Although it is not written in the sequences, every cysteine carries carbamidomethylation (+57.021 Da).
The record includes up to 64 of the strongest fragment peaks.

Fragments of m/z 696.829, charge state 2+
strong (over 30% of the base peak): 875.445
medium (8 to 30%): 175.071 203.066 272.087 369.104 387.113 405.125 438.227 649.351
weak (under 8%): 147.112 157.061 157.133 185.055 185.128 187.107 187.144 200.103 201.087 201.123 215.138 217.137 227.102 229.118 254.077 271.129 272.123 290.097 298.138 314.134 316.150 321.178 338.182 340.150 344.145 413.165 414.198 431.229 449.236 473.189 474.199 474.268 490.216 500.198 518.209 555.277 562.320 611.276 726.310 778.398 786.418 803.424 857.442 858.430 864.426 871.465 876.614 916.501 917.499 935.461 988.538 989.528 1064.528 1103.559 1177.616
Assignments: 147.112: y1 | 321.178: y3 | 449.236: y4 | 562.320: y5 | 649.351: y6 | 778.398: y7 | 875.445: y8 | 438.227: y8^2+ | 988.538: y9 | 1103.559: y10 | 203.066: b2 | 290.097: b3 | 405.125: b4 | 518.209: b5 | 431.229: y4-H2O | 857.442: y8-H2O | 858.430: y8-NH3 | 185.055: b2-H2O | 272.087: b3-H2O | 387.113: b4-H2O | 500.198: b5-H2O | 175.071: a2 | 490.216: a5 | 201.123: internal SL | 227.102: internal PE | 229.118: internal DL | 298.138: internal SDL-H2O | 314.134: internal PES | 316.150: internal SDL | 555.277: internal PESLQ
Best match: DSSDLPESLQSSK
Probability correct: 0.99
Chemical formula: C56H93N15O26; Theoretical neutral mass: 1391.6416 Da; Cleavages seen: 10 of 12; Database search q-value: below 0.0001; Protein match: Transcriptional regulator (B9G79_03850, A0A1Z3N5J7); Protein positions: 102-114; Protein's organism: Bdellovibrio bacteriovorus; Measured neutral mass: 1391.643 Da; Order taken from the database: D1-S2

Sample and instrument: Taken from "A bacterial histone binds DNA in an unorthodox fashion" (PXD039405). Recorded for this sample: organism: Bdellovibrio bacteriovorus; material: cells; extract: whole cell extract; method: Q Exactive, HCD, 120 min gradient. Enzyme used for proteolysis: trypsin. MS2 fragmentation method: HCD.